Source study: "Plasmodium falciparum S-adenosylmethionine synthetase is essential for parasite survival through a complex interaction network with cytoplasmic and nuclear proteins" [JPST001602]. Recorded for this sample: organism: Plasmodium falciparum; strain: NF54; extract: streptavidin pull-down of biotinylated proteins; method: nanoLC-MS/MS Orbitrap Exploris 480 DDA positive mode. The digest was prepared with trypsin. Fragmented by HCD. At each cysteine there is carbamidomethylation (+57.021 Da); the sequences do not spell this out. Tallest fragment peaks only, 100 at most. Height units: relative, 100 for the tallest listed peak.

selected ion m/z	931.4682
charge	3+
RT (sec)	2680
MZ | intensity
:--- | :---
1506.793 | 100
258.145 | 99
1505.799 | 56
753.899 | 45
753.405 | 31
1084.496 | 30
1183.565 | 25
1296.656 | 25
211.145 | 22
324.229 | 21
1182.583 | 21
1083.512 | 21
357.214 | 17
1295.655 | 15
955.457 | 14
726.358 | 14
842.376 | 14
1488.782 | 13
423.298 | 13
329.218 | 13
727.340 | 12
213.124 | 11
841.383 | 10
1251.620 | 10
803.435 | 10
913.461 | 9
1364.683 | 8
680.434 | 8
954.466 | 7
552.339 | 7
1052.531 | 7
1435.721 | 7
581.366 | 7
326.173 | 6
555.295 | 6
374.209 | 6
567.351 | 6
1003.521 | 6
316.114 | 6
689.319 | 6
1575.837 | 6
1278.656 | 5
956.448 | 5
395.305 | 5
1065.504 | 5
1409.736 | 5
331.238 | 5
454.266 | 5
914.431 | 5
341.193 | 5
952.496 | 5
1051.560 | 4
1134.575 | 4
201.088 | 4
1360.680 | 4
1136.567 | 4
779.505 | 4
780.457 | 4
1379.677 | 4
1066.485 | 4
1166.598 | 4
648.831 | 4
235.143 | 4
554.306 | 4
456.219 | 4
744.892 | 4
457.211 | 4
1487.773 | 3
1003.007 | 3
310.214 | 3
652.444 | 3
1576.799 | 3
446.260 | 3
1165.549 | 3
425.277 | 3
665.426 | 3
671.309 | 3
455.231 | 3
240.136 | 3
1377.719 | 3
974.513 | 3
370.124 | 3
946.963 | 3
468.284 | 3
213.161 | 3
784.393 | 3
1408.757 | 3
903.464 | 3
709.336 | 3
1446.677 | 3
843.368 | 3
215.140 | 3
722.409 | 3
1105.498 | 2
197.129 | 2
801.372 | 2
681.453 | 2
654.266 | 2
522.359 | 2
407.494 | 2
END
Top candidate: AEDPLYVLDNNLAIDYNHYLDAIK (prob. 90%)
Modifications: none; Formula: C127H190N30O41; Monoisotopic mass: 2791.3705 Da; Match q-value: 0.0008; Observed mass: 2791.383 Da
Marked peaks:
m/z 331.24: y3
m/z 446.26: y4
m/z 722.41: y6
m/z 1136.57: y9
m/z 1251.62: y10
m/z 1364.68: y11
m/z 1435.72: y12
m/z 1003.01: y17++
m/z 1052.53: y18++
m/z 1296.66: y22++
m/z 201.09: b2
m/z 316.11: b3
m/z 689.32: b6
m/z 671.31: b6-H2O
m/z 1165.55: b20-NH3++